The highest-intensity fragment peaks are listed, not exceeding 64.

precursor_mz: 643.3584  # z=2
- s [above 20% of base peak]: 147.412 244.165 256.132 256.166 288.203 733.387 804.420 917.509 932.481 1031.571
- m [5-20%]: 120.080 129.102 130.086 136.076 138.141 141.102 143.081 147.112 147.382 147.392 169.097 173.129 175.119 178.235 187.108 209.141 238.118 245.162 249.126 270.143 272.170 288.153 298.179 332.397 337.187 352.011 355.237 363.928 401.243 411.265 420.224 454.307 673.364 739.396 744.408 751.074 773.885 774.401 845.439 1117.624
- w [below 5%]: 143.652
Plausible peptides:
* APSLLAAATSDIR (confidence 0.99)
Monoisotopic mass: 1284.7038 Da
Mass error: -1.2 ppm
Bonds covered: 7 of 12
Protein match: GTPase-activating protein (LOC113492784, A0A7E5VDD8)
Residues: 1345-1357
Neutral mass: 1284.702 Da
Residues the ladder does not order: A1-P2, A7-D11
Interpreted peaks: 175.119: y1, 288.203: y2, 733.387: y7, 804.420: y8, 917.509: y9, 1117.624: y11, 169.097: b2, 256.132: b3, 238.118: b3-H2O, 141.102: a2, 256.166: int. LAA, 298.179: int. PSL

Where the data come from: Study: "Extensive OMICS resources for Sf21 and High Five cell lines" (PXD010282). Organisms in this study: Spodoptera frugiperda and Trichoplusia ni. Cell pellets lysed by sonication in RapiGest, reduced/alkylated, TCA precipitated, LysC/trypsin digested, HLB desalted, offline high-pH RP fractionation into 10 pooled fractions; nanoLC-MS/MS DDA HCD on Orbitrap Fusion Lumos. The sample: strain: High Five; material: cells; extract: tryptic peptides, high pH reversed-phase prefractionated; method: MaxQuant Andromeda peak list, HCD FTMS. Digest: trypsin. These are deconvoluted peaks, so an ion of higher charge, the precursor included, can appear at its 1+ m/z.